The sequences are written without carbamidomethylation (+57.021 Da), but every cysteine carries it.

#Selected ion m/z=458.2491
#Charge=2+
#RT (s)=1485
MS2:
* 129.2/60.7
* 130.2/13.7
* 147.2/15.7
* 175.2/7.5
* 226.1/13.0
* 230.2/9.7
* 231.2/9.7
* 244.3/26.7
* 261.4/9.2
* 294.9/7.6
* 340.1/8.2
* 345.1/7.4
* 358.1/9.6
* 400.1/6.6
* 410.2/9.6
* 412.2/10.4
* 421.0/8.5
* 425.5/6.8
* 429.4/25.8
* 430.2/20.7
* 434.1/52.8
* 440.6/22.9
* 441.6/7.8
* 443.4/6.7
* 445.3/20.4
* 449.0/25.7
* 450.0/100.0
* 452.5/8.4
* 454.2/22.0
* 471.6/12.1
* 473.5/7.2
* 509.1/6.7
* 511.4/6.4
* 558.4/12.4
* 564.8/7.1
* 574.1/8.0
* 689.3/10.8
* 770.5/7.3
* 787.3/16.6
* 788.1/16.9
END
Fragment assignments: 129.2 (y1-H2O); 147.2 (y1); 226.1 (b3-NH3); 244.3 (y2-NH3); 261.4 (y2); 340.1 (b4-H2O); 358.1 (b4); 443.4 (a5); 445.3 (y4); 558.4 (y5); 770.5 (y8-NH3); 787.3 (y8)
Peptide: KGGDLPSNK, probability 0.99
PTMs: none; Intensity explained: 31%; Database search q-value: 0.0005; Order taken from the database: G2-D4, P6-S7

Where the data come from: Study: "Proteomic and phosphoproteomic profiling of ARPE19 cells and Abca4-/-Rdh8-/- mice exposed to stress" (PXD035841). The study's record names Homo sapiens and Mus musculus. Recorded for this sample: genotype: Abca4-/-Rdh8-/- double knockout; material: retina. Enzyme used for proteolysis: trypsin. The measurements used Orbitrap Fusion Lumos as the mass spectrometer and HCD for fragmentation. Expect fragment mass errors of up to 0.5 m/z.